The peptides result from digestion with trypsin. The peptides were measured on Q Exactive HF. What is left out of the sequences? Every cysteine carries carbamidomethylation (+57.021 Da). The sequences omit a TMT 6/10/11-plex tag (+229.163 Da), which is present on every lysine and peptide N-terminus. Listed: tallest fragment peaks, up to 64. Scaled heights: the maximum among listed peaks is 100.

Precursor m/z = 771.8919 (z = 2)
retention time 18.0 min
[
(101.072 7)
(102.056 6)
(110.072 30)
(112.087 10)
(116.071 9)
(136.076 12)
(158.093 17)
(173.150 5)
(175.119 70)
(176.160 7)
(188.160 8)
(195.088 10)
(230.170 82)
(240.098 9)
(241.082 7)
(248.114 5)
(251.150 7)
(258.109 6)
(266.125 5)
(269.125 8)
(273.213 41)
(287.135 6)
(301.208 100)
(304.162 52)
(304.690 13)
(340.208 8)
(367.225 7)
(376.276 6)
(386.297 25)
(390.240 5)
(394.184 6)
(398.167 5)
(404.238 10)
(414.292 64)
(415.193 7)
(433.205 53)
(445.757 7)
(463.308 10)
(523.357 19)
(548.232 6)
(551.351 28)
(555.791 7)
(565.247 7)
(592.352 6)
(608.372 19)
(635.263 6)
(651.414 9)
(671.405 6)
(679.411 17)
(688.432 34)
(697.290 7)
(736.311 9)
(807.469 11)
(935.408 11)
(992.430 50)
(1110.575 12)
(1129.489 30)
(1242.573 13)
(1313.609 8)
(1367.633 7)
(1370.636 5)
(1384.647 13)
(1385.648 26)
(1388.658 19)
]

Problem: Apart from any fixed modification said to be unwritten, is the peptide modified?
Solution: No modifications to list.

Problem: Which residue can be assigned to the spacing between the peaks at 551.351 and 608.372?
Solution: The residue mass of glycine (G) is 57.021, which matches the gap of 57.021.

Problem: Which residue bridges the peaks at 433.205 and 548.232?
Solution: The separation is 115.027, consistent with aspartate (D) at residue mass 115.027.

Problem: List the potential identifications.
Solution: ALHGAQTSDEER (0.99)

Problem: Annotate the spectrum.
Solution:
  301.208 b1
  230.170 cleaved tag
  175.119 y1
  414.292 b2
  433.205 y3
  304.162 y2
  992.430 y9
  273.213 a1
  110.072 immonium H
  1129.489 y10
  551.351 b3
  386.297 a2
  523.357 a3
  608.372 b4
  679.411 b5
  158.093 y1-NH3
  1242.573 y11
  1110.575 b9
  935.408 y8
  807.469 b6
  404.238 b6^2
  112.087 immonium R-NH3
  195.088 internal-HG
  736.311 y6
  651.414 a5
  555.791 b9^2
  101.072 immonium Q
  445.757 b7-H2O^2
  415.193 y3-H2O
  251.150 internal-LH
  565.247 y10^2
  394.184 internal-HGAQ
  635.263 y5
  287.135 y2-NH3
  548.232 y4
  102.056 immonium E
  266.125 internal-HGA

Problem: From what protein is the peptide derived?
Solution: SRA stem-loop-interacting RNA-binding protein, mitochondrial (Slirp, Q9D8T7), residues 98 to 109.

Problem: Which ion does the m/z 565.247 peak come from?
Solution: Ion y10^2 is the peak at m/z 565.247: the last 10 residues (HGAQTSDEER), charge 2+.

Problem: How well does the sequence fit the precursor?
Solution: The theoretical value, m/z 771.8891, yields a relative error of +3.6 ppm.

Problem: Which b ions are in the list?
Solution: b1, b2, b3, b4, b5, b6 and b9.